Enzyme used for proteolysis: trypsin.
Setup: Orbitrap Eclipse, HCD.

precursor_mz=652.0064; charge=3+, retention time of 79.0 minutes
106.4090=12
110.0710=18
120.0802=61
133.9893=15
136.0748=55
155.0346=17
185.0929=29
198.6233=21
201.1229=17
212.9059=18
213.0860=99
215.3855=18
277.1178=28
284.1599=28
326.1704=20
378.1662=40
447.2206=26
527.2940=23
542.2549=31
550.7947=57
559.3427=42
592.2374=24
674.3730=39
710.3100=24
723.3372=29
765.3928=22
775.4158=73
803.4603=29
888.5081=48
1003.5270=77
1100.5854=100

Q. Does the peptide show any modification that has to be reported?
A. No, none to report.

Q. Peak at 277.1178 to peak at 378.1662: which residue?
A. The gap amounts to 101.0484; the matching residue is threonine (T) at residue mass 101.0477.

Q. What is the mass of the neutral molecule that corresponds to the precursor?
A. It comes to 1952.997 Da, via (m/z − 1.00728) × 3.

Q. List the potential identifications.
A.
1) FETLSYLPDLTDVELAK | 99%

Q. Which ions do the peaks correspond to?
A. 120.0802 imm. F, 136.0748 imm. Y, 185.0929 internal-PD-CO, 201.1229 y2-NH3, 213.0860 internal-PD, 277.1178 b2, 326.1704 internal-LPD, 378.1662 b3, 550.7947 y10²⁺, 559.3427 y5, 674.3730 y6, 723.3372 b6-H2O, 775.4158 y7, 888.5081 y8, 1003.5270 y9, 1100.5854 y10

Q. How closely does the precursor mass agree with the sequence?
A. The theoretical value, m/z 652.0067, yields a relative error of -0.5 ppm.

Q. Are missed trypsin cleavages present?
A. Missed sites: 0.